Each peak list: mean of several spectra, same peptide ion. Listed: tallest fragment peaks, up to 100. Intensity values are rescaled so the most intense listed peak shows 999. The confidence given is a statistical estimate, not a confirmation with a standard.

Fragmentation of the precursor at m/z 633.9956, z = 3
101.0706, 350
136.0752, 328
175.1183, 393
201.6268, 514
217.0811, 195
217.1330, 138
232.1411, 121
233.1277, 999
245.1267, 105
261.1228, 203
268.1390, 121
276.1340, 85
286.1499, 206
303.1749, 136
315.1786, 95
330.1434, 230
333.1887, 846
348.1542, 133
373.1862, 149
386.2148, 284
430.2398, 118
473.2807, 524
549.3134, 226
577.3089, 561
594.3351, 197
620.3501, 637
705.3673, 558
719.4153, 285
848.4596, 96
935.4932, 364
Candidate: (+144.10)-STPFQPYSEVFGLQR 0.50; (+144.10)-STPFQPYSEVFGIQR 0.50
Annotated peaks (top candidate): 101.0706: imm Q, 136.0752: imm Y, 175.1183: y1, 217.0811: int SE, 217.1330: int PF-CO, 232.1411: b1, 233.1277: int PY-CO, 245.1267: int PF, 261.1228: int PY, 276.1340: int FQ, 286.1499: y2-NH3, 303.1749: y2, 315.1786: b2-H2O, 330.1434: int PYS-H2O, 333.1887: b2, 348.1542: int PYS, 373.1862: int PFQ, 430.2398: b3, 473.2807: y4, 549.3134: a4, 577.3089: b4, 620.3501: y5, 705.3673: b5, 719.4153: y6, 848.4596: y7, 935.4932: y8

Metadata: Sample source (organism): Arabidopsis thaliana. The data were collected using HCD fragmentation.